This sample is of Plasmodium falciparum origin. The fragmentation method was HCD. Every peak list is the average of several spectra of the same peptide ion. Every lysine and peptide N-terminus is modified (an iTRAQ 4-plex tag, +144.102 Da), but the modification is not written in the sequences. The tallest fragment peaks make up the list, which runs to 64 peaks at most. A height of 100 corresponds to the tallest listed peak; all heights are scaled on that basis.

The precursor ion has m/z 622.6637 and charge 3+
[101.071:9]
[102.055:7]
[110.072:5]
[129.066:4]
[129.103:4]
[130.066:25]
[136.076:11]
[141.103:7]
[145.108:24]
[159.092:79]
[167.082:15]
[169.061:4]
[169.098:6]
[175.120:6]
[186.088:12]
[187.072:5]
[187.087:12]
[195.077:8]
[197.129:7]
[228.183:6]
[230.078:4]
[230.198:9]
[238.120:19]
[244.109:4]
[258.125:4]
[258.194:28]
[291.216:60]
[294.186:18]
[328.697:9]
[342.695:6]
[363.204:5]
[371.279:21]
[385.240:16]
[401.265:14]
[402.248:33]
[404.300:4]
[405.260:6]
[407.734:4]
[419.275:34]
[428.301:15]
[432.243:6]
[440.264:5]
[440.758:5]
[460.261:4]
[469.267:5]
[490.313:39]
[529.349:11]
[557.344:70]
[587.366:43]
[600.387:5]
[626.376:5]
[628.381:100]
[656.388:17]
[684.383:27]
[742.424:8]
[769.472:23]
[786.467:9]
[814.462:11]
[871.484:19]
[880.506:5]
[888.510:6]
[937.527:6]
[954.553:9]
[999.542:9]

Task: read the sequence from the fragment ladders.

The precursor at m/z 622.6637 with charge 3+ has a neutral mass of 1864.969 Da.

y ions read from the C-terminal end; the starting point is water plus a proton (19.018):
y1 291.216: +272.198 = K(+144.10)
y2 419.275: +128.059 = Q
y3 490.313: +71.038 = A
y4 587.366: +97.053 = P
Subtracting the last y ion from MH+: 1278.61 = a gap that this step does not resolve

b ladder, starting at 1.007 for a proton, read from the N-terminus:
b1 258.194: +257.187 = L/I with the terminal +144.10
b2 371.279: +113.085 = L/I
b3 428.301: +57.022 = G
b4 557.344: +129.043 = E
b5 628.381: +71.037 = A
b6 814.462: +186.081 = W
b7 871.484: +57.022 = G
b8 999.542: +128.058 = Q

b 999.542 plus y 587.366 differs from the neutral mass plus two protons by 280.08 = a gap that this step does not resolve

So far the sequence reads LLGEAWGQ[280.08]PAQK, with masses in place of the unread parts. Read L as L or I.

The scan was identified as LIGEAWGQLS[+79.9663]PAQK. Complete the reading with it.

The gap of 280.08 is LS[+79.9663], calculated 280.082.
Total: 1864.969 Da calculated, 1864.969 Da from the precursor.

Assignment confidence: 0.99
Peak assignments: y1 (291.22); y2 (419.28); y3 (490.31); y4 (587.37); y4++ (294.19); b1 (258.19); b2 (371.28); b3 (428.30); b4 (557.34); b5 (628.38); b6 (814.46); b7 (871.48); b8 (999.54); y2-H2O (401.27); y2-NH3 (402.25); y5-H3PO4 (656.39); y5-H3PO4++ (328.70); y6-H3PO4 (769.47); y6-H3PO4++ (385.24); y8-H3PO4 (954.55); a1 (230.20); a4 (529.35); a5 (600.39); a6 (786.47); PA-CO internal (141.10); GE-H2O internal (169.06); PA internal (169.10); GQ internal (186.09); GE internal (187.07); WG internal (244.11); AW internal (258.13); imm(Q) (101.07); imm(E) (102.06); imm(W) (159.09); cleaved tag (145.11)